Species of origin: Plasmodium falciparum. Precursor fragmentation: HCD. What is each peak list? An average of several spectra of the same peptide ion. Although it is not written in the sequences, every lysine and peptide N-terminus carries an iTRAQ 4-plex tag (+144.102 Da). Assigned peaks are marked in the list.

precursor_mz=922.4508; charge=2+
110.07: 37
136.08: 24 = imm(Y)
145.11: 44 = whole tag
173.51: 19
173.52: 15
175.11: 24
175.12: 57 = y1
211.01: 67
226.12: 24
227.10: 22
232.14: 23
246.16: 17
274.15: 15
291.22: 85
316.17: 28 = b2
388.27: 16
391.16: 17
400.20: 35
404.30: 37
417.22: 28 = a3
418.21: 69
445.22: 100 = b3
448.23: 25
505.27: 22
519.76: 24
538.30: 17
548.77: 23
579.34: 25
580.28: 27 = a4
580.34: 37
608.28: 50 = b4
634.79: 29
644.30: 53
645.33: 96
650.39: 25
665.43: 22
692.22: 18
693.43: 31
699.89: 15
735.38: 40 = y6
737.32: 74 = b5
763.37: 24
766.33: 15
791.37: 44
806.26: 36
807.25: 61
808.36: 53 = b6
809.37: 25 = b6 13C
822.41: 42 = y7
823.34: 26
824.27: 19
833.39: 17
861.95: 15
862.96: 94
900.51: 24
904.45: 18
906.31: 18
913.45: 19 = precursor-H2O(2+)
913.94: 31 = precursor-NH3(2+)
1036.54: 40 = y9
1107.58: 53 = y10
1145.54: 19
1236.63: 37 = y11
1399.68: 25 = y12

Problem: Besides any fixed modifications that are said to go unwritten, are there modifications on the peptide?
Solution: No, there is none to report.

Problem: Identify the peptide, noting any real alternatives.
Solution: GNEYEALTSPQTSFR
Probability correct: 99%

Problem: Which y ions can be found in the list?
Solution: y1, y6, y7, y9, y10, y11 and y12.

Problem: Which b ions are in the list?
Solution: b2, b3, b4, b5 and b6.